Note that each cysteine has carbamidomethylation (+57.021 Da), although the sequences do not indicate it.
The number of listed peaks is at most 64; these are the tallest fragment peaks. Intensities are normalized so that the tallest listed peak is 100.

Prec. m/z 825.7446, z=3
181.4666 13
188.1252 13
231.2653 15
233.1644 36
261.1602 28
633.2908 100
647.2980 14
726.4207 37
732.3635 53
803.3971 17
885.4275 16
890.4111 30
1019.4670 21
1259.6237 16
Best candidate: ATTEEEFSQELFSLHVKHTNK (prob. 0.60); alternatively none of these (prob. 0.40)
Measured neutral mass: 2474.212 Da
Fragment annotation:
- y2, 261.1602
- y6, 726.4207

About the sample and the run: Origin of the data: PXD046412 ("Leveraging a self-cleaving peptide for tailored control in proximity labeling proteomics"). The biological source of the sample is Homo sapiens. Sample details: material: cells; extract: streptavidin pull-down of biotinylated proteins. Peptides were produced with trypsin as the protease. Recorded on Q Exactive HF. Processing: isotope clusters collapsed and converted to charge 1; other peaks left as measured.